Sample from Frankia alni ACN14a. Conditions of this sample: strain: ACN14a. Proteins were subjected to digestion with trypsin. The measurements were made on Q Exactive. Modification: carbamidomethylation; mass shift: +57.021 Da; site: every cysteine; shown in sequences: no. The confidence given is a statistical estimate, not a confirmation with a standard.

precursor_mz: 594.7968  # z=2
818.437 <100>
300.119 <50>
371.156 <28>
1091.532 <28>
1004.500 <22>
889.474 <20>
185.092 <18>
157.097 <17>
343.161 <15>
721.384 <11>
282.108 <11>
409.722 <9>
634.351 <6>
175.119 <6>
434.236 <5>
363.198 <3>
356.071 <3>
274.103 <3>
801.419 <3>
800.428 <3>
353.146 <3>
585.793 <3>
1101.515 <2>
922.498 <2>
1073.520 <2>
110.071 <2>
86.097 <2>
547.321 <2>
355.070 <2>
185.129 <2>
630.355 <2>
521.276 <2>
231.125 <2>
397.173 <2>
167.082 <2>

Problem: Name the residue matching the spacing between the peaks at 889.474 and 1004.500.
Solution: A difference of 115.026 is observed; it matches aspartate (D), residue mass 115.027.

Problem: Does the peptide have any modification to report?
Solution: No, none.

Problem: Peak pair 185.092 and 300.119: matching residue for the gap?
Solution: Gap 115.027: aspartate (D), residue mass 115.027.

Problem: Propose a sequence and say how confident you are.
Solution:
  PSDAPSSLASTR | confident

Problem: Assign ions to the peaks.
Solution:
175.119,y1
363.198,y3
434.236,y4
547.321,y5
634.351,y6
721.384,y7
818.437,y8
409.722,y8++
889.474,y9
1004.500,y10
1091.532,y11
185.092,b2
300.119,b3
371.156,b4
800.428,y8-H2O
1073.520,y11-H2O
167.082,b2-H2O
282.108,b3-H2O
353.146,b4-H2O
157.097,a2
343.161,a4
585.793,precursor-H2O++
185.129,LA internal
274.103,SDA internal
86.097,imm L/I

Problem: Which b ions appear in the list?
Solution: b2, b3 and b4.

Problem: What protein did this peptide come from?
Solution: Elongation factor G (fusA, Q0RRS4), residues 2 to 13.

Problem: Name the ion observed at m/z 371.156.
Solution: The identity of the m/z 371.156 peak is b4: the first 4 residues (PSDA), charge 1+.

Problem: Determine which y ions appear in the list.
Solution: y1, y3, y4, y5, y6, y7, y8, y9, y10 and y11.